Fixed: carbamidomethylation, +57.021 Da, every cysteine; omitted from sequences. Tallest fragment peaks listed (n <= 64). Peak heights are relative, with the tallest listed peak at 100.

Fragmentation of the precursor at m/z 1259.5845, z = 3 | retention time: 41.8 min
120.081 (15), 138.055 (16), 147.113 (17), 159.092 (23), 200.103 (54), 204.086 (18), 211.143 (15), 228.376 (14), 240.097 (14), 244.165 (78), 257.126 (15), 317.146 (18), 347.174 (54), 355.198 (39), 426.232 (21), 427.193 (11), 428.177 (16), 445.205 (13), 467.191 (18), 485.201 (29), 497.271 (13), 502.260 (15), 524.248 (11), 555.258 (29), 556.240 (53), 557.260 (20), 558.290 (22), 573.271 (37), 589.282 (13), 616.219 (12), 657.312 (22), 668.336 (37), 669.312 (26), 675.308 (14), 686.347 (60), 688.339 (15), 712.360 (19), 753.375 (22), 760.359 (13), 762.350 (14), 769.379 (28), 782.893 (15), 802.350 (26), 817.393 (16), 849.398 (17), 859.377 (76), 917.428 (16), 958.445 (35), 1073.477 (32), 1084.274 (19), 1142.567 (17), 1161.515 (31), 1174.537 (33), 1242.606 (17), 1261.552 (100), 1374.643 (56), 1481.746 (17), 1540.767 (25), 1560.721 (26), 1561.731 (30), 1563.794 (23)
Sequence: QQSTGAIPVTQACLM[+15.9949]EDIEQWLSTDVGNDAEEPK 90%
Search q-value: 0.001; From protein: Target of Myb1 membrane trafficking protein (TOM1, O60784); Residues: 403-436; Residues the ladder does not order: S3-T4, G5-A6, P8-L14, M15-Q20, N28-A30
Fragment matches:
147.113,y1
244.165,y2
502.260,y4
802.350,y7
859.377,y8
958.445,y9
1073.477,y10
1174.537,y11
1261.552,y12
1374.643,y13
1560.721,y14
1161.515,y20(2+)
257.126,b2
445.205,b4
573.271,b6
686.347,b7
355.198,y3-18
240.097,b2-17
427.193,b4-18
428.177,b4-17
485.201,b5-17
555.258,b6-18
556.240,b6-17
668.336,b7-18
669.312,b7-17
200.103,int. QA
211.143,int. IP
317.146,int. QST
497.271,int. PVTQA
159.092,imm. W
1561.731,y14 isotope

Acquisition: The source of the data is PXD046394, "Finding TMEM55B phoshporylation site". Organism(s): Homo sapiens. Proteins were subjected to digestion with trypsin. Recorded with HCD fragmentation (instrument: Orbitrap Fusion Lumos).